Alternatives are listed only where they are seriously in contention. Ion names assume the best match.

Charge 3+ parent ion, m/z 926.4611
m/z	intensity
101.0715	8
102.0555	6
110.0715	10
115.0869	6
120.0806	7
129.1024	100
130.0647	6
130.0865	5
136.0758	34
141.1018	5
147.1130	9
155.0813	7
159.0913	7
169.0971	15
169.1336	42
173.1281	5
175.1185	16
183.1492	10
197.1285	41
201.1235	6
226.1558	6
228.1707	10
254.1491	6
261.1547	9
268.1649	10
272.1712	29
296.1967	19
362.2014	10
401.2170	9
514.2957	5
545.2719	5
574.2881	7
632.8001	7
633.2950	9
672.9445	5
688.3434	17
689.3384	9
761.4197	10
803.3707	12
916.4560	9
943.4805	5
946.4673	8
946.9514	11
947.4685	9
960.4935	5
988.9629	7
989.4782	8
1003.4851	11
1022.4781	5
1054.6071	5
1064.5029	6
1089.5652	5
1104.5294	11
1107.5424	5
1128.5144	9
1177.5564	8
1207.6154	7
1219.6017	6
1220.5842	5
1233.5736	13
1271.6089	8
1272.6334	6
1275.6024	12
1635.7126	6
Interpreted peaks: y1 175.1185, y2 272.1712, y3 401.2170, y4 514.2957, y5 688.3434, y6 803.3707, y7 916.4560, y8 1003.4851, y9 1104.5294, y10 1233.5736, y13 1635.7126, y17(2+) 988.9629, y20(2+) 1177.5564, y22(2+) 1275.6024, b2 228.1707, internal VPV 296.1967, internal PVVYD 574.2881, immonium E 102.0555, immonium Y 136.0758, immonium W 159.0913
Matches:
1. KVPVVYDGVGKDTWETSLDC[+71.0371]IEPR, probability 90%
Elemental formula: C123H193N31O40S
Monoisotopic mass: 2776.3742 Da
Precursor mass error: -4.6 ppm
Explained intensity: 34%
Cleavages seen: 14 of 23
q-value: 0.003
Order not fixed by the main ion series: K1-V2, P3-V4, V5-D7, G8-K11, D12-W14

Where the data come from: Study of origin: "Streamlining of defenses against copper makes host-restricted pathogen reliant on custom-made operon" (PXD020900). Sample origin: Bordetella bronchiseptica. Sample details: material: cells; medium: Stainer-Scholte medium. The peptides result from digestion with trypsin. Instrument of acquisition: Q Exactive.